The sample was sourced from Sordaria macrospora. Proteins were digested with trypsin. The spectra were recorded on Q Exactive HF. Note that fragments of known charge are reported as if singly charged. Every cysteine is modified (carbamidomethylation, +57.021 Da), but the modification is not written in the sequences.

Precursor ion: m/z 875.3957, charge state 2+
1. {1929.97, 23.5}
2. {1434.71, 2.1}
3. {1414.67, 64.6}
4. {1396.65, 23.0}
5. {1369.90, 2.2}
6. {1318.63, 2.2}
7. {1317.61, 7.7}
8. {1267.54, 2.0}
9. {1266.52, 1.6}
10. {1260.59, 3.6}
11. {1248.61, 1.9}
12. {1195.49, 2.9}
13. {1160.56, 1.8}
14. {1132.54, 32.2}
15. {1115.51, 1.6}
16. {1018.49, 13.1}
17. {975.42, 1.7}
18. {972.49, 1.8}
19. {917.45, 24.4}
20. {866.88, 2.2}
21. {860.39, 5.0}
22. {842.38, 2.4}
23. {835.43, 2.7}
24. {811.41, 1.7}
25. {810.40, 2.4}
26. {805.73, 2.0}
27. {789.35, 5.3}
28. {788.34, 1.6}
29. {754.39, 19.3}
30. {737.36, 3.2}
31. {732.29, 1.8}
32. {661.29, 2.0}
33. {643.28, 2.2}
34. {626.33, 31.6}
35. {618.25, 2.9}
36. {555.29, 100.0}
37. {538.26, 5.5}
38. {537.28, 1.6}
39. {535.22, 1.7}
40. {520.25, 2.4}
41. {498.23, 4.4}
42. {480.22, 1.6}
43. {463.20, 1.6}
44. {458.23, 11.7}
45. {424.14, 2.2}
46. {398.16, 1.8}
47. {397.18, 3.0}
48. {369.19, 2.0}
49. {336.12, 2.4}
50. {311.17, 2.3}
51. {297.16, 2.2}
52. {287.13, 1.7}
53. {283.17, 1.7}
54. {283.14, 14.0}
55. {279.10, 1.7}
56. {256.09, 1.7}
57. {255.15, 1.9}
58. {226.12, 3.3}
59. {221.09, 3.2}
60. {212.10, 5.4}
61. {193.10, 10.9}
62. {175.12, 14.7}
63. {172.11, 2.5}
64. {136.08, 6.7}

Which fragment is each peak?
175.12,y1
458.23,y4
555.29,y5
626.33,y6
754.39,y7
917.45,y8
1018.49,y9
1132.54,y10
1260.59,y11
1317.61,y12
1414.67,y13
221.09,b2
336.12,b3
618.25,b6
732.29,b7
1195.49,b11
537.28,y5-H2O
538.26,y5-NH3
737.36,y7-NH3
1115.51,y10-NH3
1396.65,y13-H2O
193.10,a2
866.88,precursor-NH3++
279.10,int YD
283.14,int PGQ
297.16,int QAP
397.18,int PGQN
398.16,int DPGQ
498.23,int PGQNT
136.08,immonium Y

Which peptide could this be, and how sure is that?
- GYDPGQNTYQAPPADR - 99%